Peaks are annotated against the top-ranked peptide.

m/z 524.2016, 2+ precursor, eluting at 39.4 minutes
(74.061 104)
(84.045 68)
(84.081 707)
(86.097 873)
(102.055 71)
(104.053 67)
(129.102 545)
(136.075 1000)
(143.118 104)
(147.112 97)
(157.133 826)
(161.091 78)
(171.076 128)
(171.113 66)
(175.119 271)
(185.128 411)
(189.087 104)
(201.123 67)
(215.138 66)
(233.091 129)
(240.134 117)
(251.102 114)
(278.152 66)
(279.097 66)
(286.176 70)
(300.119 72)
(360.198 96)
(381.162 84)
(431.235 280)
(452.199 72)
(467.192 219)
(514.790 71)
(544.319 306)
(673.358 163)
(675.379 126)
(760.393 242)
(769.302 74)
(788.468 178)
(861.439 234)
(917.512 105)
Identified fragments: 84.081 Imm-K-NH3, 104.053 Imm-M, 129.102 y1-H2O, 136.075 Imm-Y, 147.112 y1, 251.102 a2, 278.152 y2, 279.097 b2, 381.162 y3, 452.199 y4, 769.302 y7
Likeliest peptide: YDDMAACMK - very strong
Modified residues: none
Formula: C42H66N10O15S3
Precursor error: +1.5 ppm
Explained intensity: 34%
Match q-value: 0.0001
Protein: 14-3-3 protein zeta/delta (YWHAZ, P63104)
Species: Homo sapiens
Order not fixed by the main ion series: Y1-D2, D3-A5
Probable second peptide in the scan: ALTSELANAR/2 at m/z 523.29, with 175.119 y1, 185.128 b2, 286.176 b3, 360.198 y3, 431.235 y4, 544.319 y5, 673.358 y6, 760.393 y7, 861.439 y8

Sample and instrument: The sample derives from Homo sapiens. Conditions of this sample: material: brain tissue, Brodmann area 39; extract: sarkosyl-insoluble fraction; clinical group: progressive supranuclear palsy. Proteins were subjected to digestion with trypsin. Which instrument and fragmentation? Q Exactive HF and HCD.